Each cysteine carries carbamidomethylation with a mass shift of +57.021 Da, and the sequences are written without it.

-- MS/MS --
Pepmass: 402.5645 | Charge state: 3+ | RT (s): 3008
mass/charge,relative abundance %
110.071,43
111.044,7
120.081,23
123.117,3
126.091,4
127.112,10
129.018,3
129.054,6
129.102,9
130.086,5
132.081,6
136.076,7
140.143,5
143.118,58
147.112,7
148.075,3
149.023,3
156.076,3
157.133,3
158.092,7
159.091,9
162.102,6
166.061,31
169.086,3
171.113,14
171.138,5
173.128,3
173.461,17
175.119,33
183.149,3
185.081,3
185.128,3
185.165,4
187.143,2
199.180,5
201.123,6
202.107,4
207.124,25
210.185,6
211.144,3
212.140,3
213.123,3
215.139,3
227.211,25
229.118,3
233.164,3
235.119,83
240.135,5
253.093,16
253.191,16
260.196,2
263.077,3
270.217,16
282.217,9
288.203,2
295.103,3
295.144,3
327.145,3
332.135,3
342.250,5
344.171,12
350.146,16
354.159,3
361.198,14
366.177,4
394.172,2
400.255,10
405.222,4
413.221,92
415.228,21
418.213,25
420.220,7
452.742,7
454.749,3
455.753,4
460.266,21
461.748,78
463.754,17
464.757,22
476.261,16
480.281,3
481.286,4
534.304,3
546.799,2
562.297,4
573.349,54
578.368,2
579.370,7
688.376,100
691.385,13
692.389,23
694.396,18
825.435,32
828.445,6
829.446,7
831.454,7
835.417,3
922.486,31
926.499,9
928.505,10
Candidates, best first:
- LGIPHDLVWR (confident, 99%)
Mods: none | Elemental formula: C57H88N16O13 | Theoretical neutral mass: 1204.6717 Da | Share of listed intensity explained: 58% | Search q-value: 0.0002 | Neutral mass: 1204.672 Da | Order not fixed by the main ion series: none
Fragment ions: imm H at 110.071 | a2 at 143.118 | y1-NH3 at 158.092 | imm W at 159.091 | b2 at 171.113 | y1 at 175.119 | int IP-CO at 183.149 | int DL-CO at 201.123 | int PH-CO at 207.124 | int IP at 211.144 | int DL at 229.118 | int PH at 235.119 | int HD at 253.093 | y2-NH3 at 344.171 | int PHD at 350.146 | y2 at 361.198 | int HDL at 366.177 | int GIPH at 405.222 | y6²⁺ at 413.221 | y7-H2O²⁺ at 452.742 | y3 at 460.266 | y7²⁺ at 461.748 | y9²⁺ at 546.799 | int PHDLV at 562.297 | y4 at 573.349 | y5 at 688.376 | y6 at 825.435 | y7 at 922.486

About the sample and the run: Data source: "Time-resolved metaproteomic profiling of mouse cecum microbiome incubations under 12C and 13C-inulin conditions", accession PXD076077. Enzyme used for proteolysis: trypsin. Instrument: Orbitrap Fusion; fragmentation: HCD.